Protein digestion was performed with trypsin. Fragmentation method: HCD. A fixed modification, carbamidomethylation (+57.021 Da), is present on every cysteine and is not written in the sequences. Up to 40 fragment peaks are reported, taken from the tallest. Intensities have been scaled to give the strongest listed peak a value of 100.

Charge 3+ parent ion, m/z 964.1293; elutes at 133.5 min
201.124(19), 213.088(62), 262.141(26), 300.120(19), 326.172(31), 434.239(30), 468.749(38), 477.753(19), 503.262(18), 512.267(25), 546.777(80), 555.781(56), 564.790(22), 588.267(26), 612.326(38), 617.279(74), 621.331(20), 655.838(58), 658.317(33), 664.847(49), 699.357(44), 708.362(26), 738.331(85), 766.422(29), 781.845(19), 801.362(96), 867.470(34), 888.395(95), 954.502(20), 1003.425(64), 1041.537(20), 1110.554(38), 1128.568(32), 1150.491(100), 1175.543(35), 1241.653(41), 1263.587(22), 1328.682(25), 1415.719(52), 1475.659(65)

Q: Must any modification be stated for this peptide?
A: No, none to report.

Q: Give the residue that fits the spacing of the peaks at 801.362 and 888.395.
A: The gap is 87.033, which matches serine (S), residue mass 87.032.

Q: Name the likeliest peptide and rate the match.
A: RPPSQSLTSSSLSSPDIFDSPSPEEDK
How sure: high, 99%

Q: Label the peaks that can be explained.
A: internal SL (201.12), internal PD (213.09), y2 (262.14), internal SPD (300.12), internal PDI (326.17), b8 2+ (434.24), b9-H2O 2+ (468.75), b9 2+ (477.75), b10-H2O 2+ (512.27), b11-H2O 2+ (555.78), b11 2+ (564.79), internal PDIFD (588.27), b12-H2O 2+ (612.33), y5 (617.28), b12 2+ (621.33), b13-H2O 2+ (655.84), b13 2+ (664.85), b14-H2O 2+ (699.36), b14 2+ (708.36), y13 2+ (738.33), b7 (766.42), y14 2+ (781.85), y7 (801.36), b8 (867.47), y8 (888.40), b9 (954.50), y9 (1003.43), b10 (1041.54), b11-H2O (1110.55), b11 (1128.57), y10 (1150.49), b12 (1241.65), y11 (1263.59), b13 (1328.68), b14 (1415.72), y13 (1475.66)

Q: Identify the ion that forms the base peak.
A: For m/z 1150.491, the assignment is y10: the last 10 residues (FDSPSPEEDK), charge 1+.